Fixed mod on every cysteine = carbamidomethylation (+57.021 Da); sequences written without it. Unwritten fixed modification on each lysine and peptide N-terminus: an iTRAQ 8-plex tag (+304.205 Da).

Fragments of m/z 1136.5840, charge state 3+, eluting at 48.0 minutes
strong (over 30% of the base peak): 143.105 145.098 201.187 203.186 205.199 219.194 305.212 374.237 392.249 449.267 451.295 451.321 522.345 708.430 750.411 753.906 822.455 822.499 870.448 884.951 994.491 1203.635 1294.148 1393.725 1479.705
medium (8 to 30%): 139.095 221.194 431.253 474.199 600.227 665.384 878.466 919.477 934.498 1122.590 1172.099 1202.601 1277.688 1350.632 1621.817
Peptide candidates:
1. SGPFGQIFRPDN(deam)FVFGQSGAGNNWAK (prob. 75%)
2. SGPFGQIFRPDNFVFGQSGAGNN(deam)WAK (prob. 10%)
Precursor neutral mass: 3406.730 Da
Ion assignments (best match): 451.32 = y1 +K, 708.43 = y3 +WA, 1393.73 = y11, 392.25 = b1 +S, 449.27 = b2 +G, 750.41 = b5 +PFG, 878.47 = b6 +Q, 753.91 = b11^2+, 1621.82 = b12 +N(deam), 884.95 = b13^2+ +F, 934.50 = b14^2+ +V, 1350.63 = b23^2+, 919.48 = y5-17, 431.25 = b2-18, 1277.69 = b9-17, 305.21 = tag ion

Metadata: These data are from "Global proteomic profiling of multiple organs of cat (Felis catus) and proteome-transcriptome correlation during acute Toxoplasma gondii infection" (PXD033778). Sample species: Felis catus. The sample: time: 7 days post-infection. Proteolysis was carried out with trypsin. The mass spectrometer used for acquisition was TripleTOF 5600.